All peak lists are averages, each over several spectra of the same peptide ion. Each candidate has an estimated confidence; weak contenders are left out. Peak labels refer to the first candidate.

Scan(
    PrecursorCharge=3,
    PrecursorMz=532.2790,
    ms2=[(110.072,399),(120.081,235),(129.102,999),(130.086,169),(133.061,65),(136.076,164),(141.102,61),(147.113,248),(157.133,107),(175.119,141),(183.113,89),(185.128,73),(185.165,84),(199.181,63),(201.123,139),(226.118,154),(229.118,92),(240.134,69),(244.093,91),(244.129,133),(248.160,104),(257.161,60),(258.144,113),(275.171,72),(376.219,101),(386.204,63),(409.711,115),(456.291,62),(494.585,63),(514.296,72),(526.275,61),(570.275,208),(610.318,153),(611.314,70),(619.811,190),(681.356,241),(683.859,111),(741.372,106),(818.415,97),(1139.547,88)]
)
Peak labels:
| m/z | ion |
|---|---|
| 147.113 | y1+ +K |
| 275.171 | y2+ +Q |
| 376.219 | y3+ +T |
| 610.318 | y5+ +SF |
| 681.356 | y6+ +A |
| 818.415 | y7+ +H |
| 409.711 | y7++ |
| 1139.547 | y10+ +SSF |
| 570.275 | y10++ |
| 619.811 | y11++ +V |
| 683.859 | y12++ +K |
| 741.372 | y13++ +D |
| 494.585 | y13+++ |
| 229.118 | b2+ +LD |
| 129.102 | y1-H2O+ |
| 130.086 | y1-NH3+ |
| 257.161 | y2-H2O+ |
| 258.144 | y2-NH3+ |
| 201.123 | a2+ |
| 526.275 | prec-H2O+++ |
| 244.129 | internal-DK |
| 110.072 | imm. H |
| 120.081 | imm. F |
| 611.314 | y5+ isotope |
Proposed sequence: LDKVSSFHASFTQK [firm]
Taxon: Escherichia coli

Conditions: Organism of origin: Escherichia coli. Fragmentation type: HCD.